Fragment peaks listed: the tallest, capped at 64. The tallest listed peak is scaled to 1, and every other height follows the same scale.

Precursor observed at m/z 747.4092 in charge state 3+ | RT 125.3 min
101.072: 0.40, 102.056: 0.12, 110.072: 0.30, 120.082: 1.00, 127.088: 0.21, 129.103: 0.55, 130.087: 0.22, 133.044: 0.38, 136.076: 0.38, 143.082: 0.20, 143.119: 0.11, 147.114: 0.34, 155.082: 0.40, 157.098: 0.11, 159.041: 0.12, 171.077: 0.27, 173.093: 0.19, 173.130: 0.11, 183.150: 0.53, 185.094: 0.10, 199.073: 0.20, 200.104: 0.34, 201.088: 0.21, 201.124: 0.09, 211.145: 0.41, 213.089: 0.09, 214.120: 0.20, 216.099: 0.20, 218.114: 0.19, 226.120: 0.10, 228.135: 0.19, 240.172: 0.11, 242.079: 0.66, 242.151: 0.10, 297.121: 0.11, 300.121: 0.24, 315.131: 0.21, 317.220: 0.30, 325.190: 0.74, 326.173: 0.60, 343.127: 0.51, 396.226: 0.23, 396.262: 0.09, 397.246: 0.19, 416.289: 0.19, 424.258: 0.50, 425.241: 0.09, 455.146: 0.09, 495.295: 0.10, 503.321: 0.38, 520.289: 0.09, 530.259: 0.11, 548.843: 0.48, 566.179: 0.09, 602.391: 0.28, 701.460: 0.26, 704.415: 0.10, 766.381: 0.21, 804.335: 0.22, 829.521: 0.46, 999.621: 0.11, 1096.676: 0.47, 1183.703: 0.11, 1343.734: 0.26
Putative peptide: [Carbamyl]-DTTPLNVLC[Carbamidomethyl]SPGIQVVSVGIK
Certainty: 99%
Other candidates: none close
PTMs: carbamylation on the N-terminus and carbamidomethylation on C9
Taxon: Homo sapiens
Order taken from the database: T2-L8, G12-I13, G19-I20
Fragment assignments: 101.072: imm. Q; 129.103: y1-H2O; 130.087: y1-NH3; 133.044: imm. C(cam); 147.114: y1; 159.041: b1; 242.079: b2-H2O; 317.220: y3; 325.190: int. PLN; 343.127: b3-H2O; 396.226: int. PGIQ; 416.289: y4; 424.258: int. PLNV; 495.295: int. PGIQV; 503.321: y5; 548.843: y11 2+; 602.391: y6; 701.460: y7; 766.381: b7-H2O; 829.521: y8; 999.621: y10; 1096.676: y11; 1183.703: y12; 1343.734: y13

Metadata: Species: Homo sapiens. The study compares the protein composition of extracellular matrices deposited in vitro by human bone marrow-derived mesenchymal stem cells, adipose-derived mesenchymal stem cells and neonatal fibroblasts from different donors. Matrices were analysed by multidimensional fractionation and TMT-based quantitative proteomics, and the response of cells grown on these matrices was compared with tissue culture polystyrene. For digestion, trypsin was used. Fragmentation used: HCD.